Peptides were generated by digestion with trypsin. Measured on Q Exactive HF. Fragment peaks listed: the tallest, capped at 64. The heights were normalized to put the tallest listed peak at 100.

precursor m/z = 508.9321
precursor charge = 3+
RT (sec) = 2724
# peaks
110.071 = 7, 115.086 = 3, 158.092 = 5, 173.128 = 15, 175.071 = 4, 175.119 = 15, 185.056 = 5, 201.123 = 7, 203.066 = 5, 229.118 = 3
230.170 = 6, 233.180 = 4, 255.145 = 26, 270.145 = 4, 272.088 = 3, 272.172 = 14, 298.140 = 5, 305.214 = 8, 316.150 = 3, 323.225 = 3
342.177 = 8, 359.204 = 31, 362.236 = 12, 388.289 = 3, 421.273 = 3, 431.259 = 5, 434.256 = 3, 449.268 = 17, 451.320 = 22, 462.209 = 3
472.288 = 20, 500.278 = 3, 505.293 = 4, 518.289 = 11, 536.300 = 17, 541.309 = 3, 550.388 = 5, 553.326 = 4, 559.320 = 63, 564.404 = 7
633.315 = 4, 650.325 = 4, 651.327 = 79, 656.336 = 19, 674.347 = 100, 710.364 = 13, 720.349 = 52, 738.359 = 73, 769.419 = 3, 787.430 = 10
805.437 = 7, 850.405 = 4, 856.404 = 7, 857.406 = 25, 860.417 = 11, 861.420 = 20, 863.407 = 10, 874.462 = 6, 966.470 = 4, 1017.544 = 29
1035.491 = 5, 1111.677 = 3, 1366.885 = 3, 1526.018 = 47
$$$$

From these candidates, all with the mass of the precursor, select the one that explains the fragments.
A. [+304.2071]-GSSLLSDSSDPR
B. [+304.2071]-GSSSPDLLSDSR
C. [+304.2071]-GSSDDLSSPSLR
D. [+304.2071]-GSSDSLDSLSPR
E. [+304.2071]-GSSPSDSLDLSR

The answer is D. Matched b and y ions per candidate: 5 for A, 4 for B, 9 for C, 14 for D and 4 for E.

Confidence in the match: almost certain
Fragment ions: 158.09 [y1-NH3], 173.13 [int SL-CO], 175.07 [int SS], 175.12 [y1], 185.06 [int SD-H2O], 201.12 [int SL], 203.07 [int SD], 229.12 [int LD], 255.15 [y2-NH3], 272.17 [y2], 298.14 [int DSL-H2O], 305.21 [cleaved tag], 316.15 [int DSL], 342.18 [y3-NH3], 359.20 [y3], 362.24 [b1], 421.27 [a2], 431.26 [b2-H2O], 449.27 [b2], 472.29 [y4], 518.29 [b3-H2O], 536.30 [b3], 541.31 [y5-H2O], 559.32 [y5], 633.32 [b4-H2O], 651.33 [b4], 656.34 [y6-H2O], 674.35 [y6], 710.36 [a5], 720.35 [b5-H2O], 738.36 [b5], 769.42 [y7-H2O], 787.43 [y7], 874.46 [y8], 966.47 [b7], 1035.49 [b8-H2O]